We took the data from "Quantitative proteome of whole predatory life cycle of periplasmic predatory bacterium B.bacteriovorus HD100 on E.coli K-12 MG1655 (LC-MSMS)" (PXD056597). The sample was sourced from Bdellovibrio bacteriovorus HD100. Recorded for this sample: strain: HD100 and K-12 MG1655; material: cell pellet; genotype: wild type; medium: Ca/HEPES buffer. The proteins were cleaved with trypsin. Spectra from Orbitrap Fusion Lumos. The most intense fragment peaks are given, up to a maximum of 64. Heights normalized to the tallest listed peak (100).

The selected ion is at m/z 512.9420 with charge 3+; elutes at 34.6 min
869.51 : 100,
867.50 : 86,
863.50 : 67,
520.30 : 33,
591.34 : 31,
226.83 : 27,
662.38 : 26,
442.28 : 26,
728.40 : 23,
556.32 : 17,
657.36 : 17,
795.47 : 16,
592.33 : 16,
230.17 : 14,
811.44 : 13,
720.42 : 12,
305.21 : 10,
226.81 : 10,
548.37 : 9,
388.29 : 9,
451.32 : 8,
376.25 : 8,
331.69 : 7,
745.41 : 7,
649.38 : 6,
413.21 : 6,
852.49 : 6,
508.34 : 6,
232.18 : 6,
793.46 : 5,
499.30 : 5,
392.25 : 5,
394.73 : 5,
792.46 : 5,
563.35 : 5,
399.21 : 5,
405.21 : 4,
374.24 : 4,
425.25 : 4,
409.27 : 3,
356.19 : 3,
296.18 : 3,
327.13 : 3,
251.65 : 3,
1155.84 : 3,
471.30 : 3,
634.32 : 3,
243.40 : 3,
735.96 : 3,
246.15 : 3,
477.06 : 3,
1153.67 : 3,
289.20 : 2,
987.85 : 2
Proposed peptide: (tmtpro)-SQAAM(ox)ATNPVAR 99%
Theoretical neutral mass: 1535.8051 Da; Error: -0.6 ppm; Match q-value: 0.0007; Protein: Gliding motility protein (B9G79_07330, A0A1Z3N7G1); Observed mass: 1535.804 Da; Residues the ladder does not order: P9-V10, A11-R12
Peak labels:
| m/z | ion |
|---|---|
| 246.15 | y2+ |
| 442.28 | y4+ |
| 556.32 | y5+ |
| 657.36 | y6+ |
| 728.40 | y7+ |
| 392.25 | b1+ |
| 520.30 | b2+ |
| 591.34 | b3+ |
| 662.38 | b4+ |
| 425.25 | y4-NH3+ |
| 356.19 | y7-NH3++ |
| 811.44 | y8-CH4SO+ |
| 563.35 | a3+ |
| 305.21 | whole tag |